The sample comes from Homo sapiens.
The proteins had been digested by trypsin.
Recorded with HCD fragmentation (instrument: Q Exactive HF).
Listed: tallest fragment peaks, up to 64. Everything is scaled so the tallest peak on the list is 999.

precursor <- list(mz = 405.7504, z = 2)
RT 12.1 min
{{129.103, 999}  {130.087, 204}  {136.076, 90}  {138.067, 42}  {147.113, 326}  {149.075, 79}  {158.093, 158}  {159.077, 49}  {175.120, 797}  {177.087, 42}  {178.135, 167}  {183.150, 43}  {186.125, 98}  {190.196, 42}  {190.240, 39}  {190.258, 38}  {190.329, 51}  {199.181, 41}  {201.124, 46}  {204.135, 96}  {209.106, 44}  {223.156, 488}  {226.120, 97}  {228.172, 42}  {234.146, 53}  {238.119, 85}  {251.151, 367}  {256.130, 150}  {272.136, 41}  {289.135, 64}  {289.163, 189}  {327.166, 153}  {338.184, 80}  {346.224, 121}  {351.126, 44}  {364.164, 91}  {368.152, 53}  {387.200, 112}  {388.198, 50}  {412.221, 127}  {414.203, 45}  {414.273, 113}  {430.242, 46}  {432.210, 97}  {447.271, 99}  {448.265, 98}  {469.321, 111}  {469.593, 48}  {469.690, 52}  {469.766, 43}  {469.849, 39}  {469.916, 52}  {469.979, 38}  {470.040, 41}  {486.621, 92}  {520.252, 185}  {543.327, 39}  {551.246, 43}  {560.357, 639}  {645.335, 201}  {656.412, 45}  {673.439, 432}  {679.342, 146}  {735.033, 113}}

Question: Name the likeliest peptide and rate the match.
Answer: HLLSGKR, probability 98%

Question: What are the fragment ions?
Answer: {"y1-17": 158.093, "y1": 175.120, "a2": 223.156, "b2": 251.151, "b3-18": 346.224, "y4-17": 430.242, "y4": 447.271, "y5-17": 543.327, "y5": 560.357, "y6-17": 656.412, "y6": 673.439}